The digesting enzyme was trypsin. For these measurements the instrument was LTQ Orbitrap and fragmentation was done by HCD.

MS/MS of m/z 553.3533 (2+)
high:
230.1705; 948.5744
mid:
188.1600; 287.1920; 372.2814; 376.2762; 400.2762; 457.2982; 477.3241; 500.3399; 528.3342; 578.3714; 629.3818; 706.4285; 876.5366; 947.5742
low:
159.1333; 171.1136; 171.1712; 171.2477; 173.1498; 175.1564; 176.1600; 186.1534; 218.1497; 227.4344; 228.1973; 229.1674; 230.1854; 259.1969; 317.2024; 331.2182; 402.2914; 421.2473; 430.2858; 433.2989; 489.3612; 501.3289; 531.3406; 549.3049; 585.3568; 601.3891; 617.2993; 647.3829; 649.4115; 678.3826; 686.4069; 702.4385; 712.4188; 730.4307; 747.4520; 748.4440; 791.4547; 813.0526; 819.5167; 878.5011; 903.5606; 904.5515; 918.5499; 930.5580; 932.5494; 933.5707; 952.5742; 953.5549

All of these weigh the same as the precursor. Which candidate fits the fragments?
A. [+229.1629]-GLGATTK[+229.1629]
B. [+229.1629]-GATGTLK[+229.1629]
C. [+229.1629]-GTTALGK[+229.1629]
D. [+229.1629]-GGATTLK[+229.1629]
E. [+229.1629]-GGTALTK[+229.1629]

Candidate A.

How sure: confident, 99%
Fragment assignments: 230.1705 -> intact tag, 259.1969 -> a1, 287.1920 -> b1, 372.2814 -> a2, 376.2762 -> y1, 400.2762 -> b2, 457.2982 -> b3, 477.3241 -> y2, 500.3399 -> a4, 528.3342 -> b4, 578.3714 -> y3, 601.3891 -> a5, 629.3818 -> b5, 649.4115 -> y4, 702.4385 -> a6, 706.4285 -> y5, 712.4188 -> b6-H2O, 730.4307 -> b6, 819.5167 -> y6